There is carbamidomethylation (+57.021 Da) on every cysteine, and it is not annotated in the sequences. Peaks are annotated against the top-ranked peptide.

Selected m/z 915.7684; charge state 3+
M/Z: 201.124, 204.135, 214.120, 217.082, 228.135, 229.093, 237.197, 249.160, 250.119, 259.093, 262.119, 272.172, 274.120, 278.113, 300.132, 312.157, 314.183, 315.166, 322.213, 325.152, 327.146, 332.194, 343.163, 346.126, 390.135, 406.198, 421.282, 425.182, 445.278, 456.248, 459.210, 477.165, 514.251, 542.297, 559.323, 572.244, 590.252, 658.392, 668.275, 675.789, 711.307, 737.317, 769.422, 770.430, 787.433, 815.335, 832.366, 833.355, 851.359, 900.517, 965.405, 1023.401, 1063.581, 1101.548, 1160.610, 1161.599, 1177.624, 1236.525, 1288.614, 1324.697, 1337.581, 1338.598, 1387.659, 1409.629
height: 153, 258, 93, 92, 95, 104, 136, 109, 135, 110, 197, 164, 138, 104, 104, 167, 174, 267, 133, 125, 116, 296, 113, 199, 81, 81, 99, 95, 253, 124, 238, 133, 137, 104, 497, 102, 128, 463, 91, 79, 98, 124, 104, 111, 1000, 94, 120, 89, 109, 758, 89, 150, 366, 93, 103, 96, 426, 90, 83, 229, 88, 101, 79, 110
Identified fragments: 204.135 -> y2+, 332.194 -> y3+, 445.278 -> y4+, 559.323 -> y5+, 658.392 -> y6+, 787.433 -> y7+, 900.517 -> y8+, 1063.581 -> y9+, 1177.624 -> y10+, 1324.697 -> y11+, 201.124 -> b2+, 459.210 -> b4+, 590.252 -> b5+, 737.317 -> b6+, 851.359 -> b7+, 1236.525 -> b11+, 314.183 -> y3-H2O+, 315.166 -> y3-NH3+, 542.297 -> y5-NH3+, 769.422 -> y7-H2O+, 312.157 -> b3-H2O+, 572.244 -> b5-H2O+, 833.355 -> b7-H2O+, 214.120 -> VN internal, 217.082 -> SE internal, 228.135 -> NL internal, 229.093 -> NN internal, 250.119 -> NY-CO internal, 259.093 -> EE internal, 262.119 -> FN internal, 278.113 -> NY internal, 300.132 -> NNA internal, 325.152 -> EVN-H2O internal, 343.163 -> EVN internal, 346.126 -> SEE internal, 390.135 -> EEM internal, 406.198 -> YIE internal, 425.182 -> FNY internal, 456.248 -> IEVN internal, 477.165 -> SEEM internal
Ranked matches:
1. LSEEMFNGDVNNAFNYIEVNLQGK (very high, 99%)
Molecular formula: C120H181N31O41S
Explained intensity: 76%
Protein match: Endoribonuclease CG2145-like (LOC113518102, A0A6J1WSG1)
Species: Galleria mellonella
Measured neutral mass: 2744.283 Da

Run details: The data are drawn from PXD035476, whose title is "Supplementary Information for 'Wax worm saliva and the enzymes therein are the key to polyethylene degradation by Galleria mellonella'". Sample origin: Galleria mellonella. The study asks whether wax worm (Galleria mellonella larva) saliva and its enzymes oxidize and depolymerize polyethylene. Saliva proteins were profiled by shotgun proteomics, and fractions from size exclusion and ion exchange chromatography were analysed to narrow down candidate oxidases. Sample details: material: saliva; time: larva; medium: beeswax. Digestion of the proteins employed trypsin. Acquisition was done on Q Exactive HF.